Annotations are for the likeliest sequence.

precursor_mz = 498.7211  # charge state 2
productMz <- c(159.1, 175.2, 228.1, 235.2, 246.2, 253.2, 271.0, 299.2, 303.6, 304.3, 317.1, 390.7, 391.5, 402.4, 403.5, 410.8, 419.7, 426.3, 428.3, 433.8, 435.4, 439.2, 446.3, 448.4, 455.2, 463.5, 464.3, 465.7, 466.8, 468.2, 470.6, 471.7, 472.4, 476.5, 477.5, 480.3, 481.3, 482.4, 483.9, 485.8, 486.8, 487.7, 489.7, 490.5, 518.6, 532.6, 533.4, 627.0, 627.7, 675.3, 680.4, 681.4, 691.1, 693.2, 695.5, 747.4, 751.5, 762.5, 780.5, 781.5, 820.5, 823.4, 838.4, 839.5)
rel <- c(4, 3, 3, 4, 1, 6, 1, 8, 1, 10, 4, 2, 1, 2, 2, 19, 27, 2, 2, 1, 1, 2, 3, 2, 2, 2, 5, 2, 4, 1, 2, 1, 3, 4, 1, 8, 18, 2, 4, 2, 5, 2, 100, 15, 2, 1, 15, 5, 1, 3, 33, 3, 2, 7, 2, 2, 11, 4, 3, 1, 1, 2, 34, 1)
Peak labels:
  175.2 y1
  304.3 y2
  533.4 y4
  680.4 y5
  751.5 y6
  838.4 y7
  419.7 y7++
  159.1 b2
  317.1 b4
  464.3 b5
  693.2 b7
  410.8 y7-H2O++
  228.1 b3-H2O
  299.2 b4-H2O
  446.3 b5-H2O
  675.3 b7-H2O
  489.7 parent-H2O++
  681.4 y5 iso1
  839.5 y7 iso1
Best hit: SASAFNDER
ID confidence: 0.99
Alternatives: none in contention
Formula: C40H61N13O17; Calculated mass: 995.4308 Da; Cleavages seen: 6 of 8; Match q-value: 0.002; Order not fixed by the main ion series: S1-A2, N6-D7

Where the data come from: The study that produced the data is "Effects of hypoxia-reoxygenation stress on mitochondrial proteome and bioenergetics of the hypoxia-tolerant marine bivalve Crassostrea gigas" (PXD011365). The sample analysed here came from Magallana gigas. Experimental condition: material: gill mitochondria. Protein digestion was performed with trypsin. Method used for fragmentation: CID. The fragment scans are low resolution (about ±0.5 m/z).